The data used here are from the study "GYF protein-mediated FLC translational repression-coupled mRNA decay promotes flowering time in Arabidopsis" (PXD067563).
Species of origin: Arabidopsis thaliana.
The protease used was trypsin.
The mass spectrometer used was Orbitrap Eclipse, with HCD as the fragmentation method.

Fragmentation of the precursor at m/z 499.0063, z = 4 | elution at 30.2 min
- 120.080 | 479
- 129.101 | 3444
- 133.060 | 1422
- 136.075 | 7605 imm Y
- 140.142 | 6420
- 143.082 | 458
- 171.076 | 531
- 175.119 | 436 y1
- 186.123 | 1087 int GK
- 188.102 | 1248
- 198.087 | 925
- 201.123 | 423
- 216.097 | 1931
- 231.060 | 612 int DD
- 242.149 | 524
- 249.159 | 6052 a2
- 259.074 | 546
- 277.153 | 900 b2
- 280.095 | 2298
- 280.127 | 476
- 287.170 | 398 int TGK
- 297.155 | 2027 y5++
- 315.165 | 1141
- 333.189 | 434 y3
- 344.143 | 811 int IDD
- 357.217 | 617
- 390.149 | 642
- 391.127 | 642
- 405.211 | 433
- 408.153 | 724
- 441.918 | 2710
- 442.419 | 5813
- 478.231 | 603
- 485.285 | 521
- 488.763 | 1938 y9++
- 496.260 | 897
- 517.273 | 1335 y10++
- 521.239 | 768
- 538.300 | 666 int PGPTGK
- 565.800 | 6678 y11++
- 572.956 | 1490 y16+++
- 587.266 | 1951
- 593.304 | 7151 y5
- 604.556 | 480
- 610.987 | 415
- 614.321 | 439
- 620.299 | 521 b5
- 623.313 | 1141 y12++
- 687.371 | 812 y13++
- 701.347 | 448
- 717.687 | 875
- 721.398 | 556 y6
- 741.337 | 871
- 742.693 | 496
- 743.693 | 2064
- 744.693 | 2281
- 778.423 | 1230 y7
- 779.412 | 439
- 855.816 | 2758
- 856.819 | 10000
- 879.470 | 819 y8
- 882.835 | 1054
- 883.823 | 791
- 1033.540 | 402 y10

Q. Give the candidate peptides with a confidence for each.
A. YIDDLKDPGPTGKPYSAR - confident

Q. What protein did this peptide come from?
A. Fructose-1,6-bisphosphatase 1, chloroplastic (CFBP1, P25851), residues 311 to 328; number of other genes with the same peptide: 1.